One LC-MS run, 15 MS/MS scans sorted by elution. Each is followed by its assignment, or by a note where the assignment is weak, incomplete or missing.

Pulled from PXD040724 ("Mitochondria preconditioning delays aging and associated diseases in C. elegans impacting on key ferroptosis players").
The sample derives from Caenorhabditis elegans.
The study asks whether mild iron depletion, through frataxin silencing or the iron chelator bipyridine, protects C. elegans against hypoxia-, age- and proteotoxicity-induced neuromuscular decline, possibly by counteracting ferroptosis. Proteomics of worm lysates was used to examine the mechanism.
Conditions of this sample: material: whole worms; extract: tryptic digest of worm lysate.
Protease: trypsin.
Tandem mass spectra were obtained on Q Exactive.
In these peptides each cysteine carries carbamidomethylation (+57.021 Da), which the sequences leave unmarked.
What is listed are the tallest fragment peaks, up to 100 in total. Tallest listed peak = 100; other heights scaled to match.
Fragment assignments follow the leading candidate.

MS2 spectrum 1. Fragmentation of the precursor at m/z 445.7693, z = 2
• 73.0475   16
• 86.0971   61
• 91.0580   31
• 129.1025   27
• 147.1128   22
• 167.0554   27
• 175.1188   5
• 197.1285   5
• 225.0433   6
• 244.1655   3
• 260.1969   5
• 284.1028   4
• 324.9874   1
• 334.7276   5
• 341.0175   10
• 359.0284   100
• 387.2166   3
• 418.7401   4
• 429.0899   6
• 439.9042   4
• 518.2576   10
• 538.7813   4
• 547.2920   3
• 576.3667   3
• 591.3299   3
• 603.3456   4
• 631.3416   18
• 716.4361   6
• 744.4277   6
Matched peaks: 147.1128 [y1]; 260.1969 [y2]; 387.2166 [b3]; 518.2576 [b4]; 631.3416 [b5]; 744.4277 [b6]; 129.1025 [y1-18]; 603.3456 [a5]; 716.4361 [a6]; 86.0971 [imm. L/I]
Leading candidate: RVMMLIK
Probability correct: 60%
Competing matches: none found
Precursor neutral mass: 889.524 Da

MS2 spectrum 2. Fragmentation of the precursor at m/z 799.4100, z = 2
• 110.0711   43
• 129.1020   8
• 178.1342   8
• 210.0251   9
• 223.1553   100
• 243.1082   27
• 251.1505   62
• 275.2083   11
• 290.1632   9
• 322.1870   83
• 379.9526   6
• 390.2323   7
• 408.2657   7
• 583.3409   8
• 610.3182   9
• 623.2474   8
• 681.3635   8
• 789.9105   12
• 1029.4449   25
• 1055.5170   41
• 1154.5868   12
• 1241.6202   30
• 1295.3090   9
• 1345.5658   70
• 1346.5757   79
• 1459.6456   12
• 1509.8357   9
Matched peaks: none
Leading candidate: unknown
Precursor neutral mass: 1596.805 Da

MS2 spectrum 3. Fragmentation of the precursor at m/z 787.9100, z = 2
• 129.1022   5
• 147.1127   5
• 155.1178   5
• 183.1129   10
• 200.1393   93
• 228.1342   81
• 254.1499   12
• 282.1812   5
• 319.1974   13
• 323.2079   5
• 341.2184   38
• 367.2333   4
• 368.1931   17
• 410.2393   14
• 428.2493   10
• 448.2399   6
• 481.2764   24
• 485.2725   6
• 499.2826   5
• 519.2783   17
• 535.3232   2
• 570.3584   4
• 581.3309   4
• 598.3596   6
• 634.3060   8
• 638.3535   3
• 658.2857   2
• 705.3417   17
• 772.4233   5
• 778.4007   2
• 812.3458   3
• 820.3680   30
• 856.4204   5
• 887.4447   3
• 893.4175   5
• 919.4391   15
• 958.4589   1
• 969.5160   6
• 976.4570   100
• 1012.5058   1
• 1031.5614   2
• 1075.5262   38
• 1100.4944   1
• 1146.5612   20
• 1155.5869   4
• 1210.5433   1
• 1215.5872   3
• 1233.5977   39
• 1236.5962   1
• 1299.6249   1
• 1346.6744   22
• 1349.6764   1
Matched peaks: 147.1127 [y1]; 319.1974 [y3]; 448.2399 [y4]; 519.2783 [y5]; 634.3060 [y6]; 705.3417 [y7]; 820.3680 [y8]; 919.4391 [y9]; 976.4570 [y10]; 1075.5262 [y11]; 1146.5612 [y12]; 1233.5977 [y13]; 1346.6744 [y14]; 228.1342 [b2]; 341.2184 [b3]; 428.2493 [b4]; 499.2826 [b5]; 598.3596 [b6]; 129.1022 [y1-18]; 1215.5872 [y13-18]; 323.2079 [b3-18]; 410.2393 [b4-18]; 481.2764 [b5-18]; 581.3309 [b6-17]; 638.3535 [b7-17]; 200.1393 [a2]; 570.3584 [a6]; 778.4007 [prec-18(2+)]
Leading candidate: NILSAVGVDADAETAK as its M+1 isotope
Probability correct: 90%
Competing matches: none found
Precursor neutral mass: 1573.805 Da (M+1 peak)

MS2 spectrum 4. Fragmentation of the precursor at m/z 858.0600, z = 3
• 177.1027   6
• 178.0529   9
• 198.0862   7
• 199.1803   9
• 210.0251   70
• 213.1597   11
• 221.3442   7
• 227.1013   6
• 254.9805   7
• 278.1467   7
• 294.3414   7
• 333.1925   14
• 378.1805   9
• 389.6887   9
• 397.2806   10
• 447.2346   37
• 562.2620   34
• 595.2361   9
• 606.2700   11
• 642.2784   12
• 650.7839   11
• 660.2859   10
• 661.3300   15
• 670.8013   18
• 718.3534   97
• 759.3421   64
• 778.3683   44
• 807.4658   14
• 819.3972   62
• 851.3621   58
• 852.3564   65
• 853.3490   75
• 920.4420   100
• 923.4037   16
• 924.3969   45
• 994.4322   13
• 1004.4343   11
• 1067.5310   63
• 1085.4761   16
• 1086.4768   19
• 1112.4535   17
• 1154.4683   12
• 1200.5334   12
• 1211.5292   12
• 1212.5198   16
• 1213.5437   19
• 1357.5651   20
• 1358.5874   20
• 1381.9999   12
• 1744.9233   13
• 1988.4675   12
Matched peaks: none
Leading candidate: not identified
Precursor neutral mass: 2571.158 Da
Seems to contain ions of: VM(+15.99)FEHVYYNTGFFTTGVDNWK, charge 3, m/z 857.73; its peaks: 333.1925 [y2]; 447.2346 [y3]; 562.2620 [y4]; 660.2859 [b5]; 661.3300 [y5]; 718.3534 [y6]; 819.3972 [y7]; 920.4420 [y8]; 1085.4761 [b8]

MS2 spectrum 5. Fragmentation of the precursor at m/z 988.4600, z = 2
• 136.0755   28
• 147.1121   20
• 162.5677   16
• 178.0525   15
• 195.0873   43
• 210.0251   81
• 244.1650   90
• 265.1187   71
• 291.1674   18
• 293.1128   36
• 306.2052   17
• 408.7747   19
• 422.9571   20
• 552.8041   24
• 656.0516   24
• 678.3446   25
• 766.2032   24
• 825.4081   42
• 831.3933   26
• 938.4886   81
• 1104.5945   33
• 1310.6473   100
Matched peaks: none
Leading candidate: unknown
Precursor neutral mass: 1974.905 Da

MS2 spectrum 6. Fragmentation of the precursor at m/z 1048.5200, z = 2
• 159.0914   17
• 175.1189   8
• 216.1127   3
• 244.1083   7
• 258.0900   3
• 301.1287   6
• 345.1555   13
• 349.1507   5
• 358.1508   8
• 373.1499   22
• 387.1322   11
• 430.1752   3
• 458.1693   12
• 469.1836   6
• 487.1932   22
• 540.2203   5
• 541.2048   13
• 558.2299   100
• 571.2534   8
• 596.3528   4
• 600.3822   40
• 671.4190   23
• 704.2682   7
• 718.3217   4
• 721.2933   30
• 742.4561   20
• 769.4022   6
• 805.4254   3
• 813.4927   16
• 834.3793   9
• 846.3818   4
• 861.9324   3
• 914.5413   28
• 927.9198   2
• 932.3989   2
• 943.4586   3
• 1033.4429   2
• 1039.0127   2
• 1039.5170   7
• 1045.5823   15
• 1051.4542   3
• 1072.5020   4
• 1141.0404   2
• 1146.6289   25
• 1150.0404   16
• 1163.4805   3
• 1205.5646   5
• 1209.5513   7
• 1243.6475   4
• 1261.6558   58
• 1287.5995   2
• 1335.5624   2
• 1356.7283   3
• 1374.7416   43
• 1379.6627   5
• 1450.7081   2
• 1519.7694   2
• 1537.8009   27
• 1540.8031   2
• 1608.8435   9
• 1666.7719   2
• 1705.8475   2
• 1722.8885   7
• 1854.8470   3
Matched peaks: none
Leading candidate: unknown
Precursor neutral mass: 2095.025 Da

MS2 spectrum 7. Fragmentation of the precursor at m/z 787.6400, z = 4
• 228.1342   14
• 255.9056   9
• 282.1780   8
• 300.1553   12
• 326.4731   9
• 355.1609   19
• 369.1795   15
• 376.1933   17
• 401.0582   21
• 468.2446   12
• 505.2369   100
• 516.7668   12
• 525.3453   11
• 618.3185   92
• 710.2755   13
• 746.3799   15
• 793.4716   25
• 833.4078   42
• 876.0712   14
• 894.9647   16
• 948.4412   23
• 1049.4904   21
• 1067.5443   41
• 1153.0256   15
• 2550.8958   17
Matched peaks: none
Leading candidate: unknown
Precursor neutral mass: 3146.531 Da

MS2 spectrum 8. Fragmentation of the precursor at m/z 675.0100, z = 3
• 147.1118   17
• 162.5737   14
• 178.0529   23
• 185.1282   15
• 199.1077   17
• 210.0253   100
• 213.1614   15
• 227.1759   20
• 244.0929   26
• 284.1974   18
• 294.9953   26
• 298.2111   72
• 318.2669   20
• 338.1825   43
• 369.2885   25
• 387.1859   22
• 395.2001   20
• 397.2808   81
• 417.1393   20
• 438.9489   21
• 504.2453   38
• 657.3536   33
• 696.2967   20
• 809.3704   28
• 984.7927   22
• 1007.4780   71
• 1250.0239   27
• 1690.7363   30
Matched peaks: none
Leading candidate: none found
Precursor neutral mass: 2022.008 Da

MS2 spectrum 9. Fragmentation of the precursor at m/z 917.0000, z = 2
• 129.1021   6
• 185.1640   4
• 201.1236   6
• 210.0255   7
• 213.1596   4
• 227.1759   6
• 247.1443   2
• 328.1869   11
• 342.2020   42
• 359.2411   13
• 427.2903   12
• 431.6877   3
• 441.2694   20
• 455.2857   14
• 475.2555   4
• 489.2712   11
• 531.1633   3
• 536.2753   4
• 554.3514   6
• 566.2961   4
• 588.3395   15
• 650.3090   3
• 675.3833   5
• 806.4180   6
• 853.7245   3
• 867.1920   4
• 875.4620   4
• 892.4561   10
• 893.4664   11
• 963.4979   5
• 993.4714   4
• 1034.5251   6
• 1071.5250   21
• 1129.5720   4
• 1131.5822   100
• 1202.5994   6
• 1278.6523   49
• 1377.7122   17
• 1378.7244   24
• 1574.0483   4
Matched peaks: 359.2411 [y3]; 892.4561 [y8]; 963.4979 [y9]; 1034.5251 [y10]; 1131.5822 [y11]; 566.2961 [y11(2+)]; 1278.6523 [y12]; 1377.7122 [y13]; 227.1759 [b2]; 342.2020 [b3]; 455.2857 [b4]; 554.3514 [b5]; 427.2903 [a4]; 185.1640 [int IV-28]; 213.1596 [int IV]; 247.1443 [int VF]; 328.1869 [int DIV]; 441.2694 [int LDIV]; 475.2555 [int DIVF]; 893.4664 [y8 isotope]; 1378.7244 [y13 isotope]
Leading candidate: LLDIVFPAASTMVDIAR as its M+1 isotope
Probability correct: 90%
Competing matches: none found
Precursor neutral mass: 1831.985 Da (M+1 peak)

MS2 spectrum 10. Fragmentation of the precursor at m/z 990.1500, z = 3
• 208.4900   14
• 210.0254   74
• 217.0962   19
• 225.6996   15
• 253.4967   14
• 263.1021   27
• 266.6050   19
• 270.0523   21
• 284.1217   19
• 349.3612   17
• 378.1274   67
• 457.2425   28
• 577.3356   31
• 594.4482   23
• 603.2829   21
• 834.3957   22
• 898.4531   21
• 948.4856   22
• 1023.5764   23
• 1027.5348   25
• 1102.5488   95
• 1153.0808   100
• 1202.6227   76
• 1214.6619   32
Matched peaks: none
Leading candidate: none found
Precursor neutral mass: 2967.428 Da

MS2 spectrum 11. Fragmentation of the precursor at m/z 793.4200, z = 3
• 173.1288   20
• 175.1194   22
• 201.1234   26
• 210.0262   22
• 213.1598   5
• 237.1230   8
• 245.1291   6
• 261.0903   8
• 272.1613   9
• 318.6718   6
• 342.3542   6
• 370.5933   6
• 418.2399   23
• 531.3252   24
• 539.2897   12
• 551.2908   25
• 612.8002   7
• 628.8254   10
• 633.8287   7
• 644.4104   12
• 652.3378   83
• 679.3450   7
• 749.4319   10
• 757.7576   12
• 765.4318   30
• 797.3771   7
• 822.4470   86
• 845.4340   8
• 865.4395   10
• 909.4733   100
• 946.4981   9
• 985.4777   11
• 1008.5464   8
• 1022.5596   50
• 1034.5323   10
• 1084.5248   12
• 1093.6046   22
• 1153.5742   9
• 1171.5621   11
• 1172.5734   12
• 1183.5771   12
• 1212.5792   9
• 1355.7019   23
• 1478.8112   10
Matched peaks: none
Leading candidate: not identified
Precursor neutral mass: 2377.238 Da

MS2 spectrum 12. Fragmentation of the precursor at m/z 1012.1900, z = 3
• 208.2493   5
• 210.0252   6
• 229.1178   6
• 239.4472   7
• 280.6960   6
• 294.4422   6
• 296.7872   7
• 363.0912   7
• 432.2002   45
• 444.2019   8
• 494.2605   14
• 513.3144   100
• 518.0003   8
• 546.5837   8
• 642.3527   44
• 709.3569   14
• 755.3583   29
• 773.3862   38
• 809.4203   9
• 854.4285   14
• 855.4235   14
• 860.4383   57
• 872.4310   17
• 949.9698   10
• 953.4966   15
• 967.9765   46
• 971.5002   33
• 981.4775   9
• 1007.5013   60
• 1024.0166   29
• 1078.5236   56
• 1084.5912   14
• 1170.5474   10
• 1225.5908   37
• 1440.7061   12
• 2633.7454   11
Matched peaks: none
Leading candidate: unknown
Precursor neutral mass: 3033.548 Da

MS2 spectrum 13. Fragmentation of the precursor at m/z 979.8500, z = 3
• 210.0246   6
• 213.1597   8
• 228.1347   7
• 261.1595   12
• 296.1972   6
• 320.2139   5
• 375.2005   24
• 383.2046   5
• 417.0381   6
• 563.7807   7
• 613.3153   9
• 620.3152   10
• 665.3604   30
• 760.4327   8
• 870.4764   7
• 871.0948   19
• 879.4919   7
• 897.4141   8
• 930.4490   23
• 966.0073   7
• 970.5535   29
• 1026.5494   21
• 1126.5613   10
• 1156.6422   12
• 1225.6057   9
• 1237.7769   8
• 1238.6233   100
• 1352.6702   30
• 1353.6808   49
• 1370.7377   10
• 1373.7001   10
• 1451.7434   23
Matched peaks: none
Leading candidate: unidentified
Precursor neutral mass: 2936.528 Da

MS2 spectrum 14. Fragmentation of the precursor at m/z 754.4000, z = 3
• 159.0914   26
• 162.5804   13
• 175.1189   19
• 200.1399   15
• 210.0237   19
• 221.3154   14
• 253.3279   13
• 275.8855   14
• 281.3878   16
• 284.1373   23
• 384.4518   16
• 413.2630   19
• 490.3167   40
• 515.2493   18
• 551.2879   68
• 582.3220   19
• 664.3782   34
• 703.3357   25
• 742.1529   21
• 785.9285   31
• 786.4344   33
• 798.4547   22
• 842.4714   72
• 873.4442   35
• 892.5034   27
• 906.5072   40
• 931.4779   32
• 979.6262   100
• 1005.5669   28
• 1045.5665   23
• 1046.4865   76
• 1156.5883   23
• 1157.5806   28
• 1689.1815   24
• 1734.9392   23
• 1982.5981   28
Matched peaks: 175.1189 [y1]; 551.2879 [y4]; 664.3782 [y5]; 906.5072 [y7]; 1005.5669 [y8]; 1046.4865 [b9]
Leading candidate: TTLFHPDYAPLVELLQTFR
Probability correct: 90%
Competing matches: none found
Precursor neutral mass: 2260.178 Da

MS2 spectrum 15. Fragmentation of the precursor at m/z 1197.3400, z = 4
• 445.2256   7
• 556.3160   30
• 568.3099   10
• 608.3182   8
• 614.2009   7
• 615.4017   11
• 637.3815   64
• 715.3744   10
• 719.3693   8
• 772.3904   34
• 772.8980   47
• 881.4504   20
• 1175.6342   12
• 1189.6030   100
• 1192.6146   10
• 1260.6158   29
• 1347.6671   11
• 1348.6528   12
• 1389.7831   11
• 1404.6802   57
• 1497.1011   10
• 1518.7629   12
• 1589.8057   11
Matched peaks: none
Leading candidate: no confident match
Precursor neutral mass: 4785.331 Da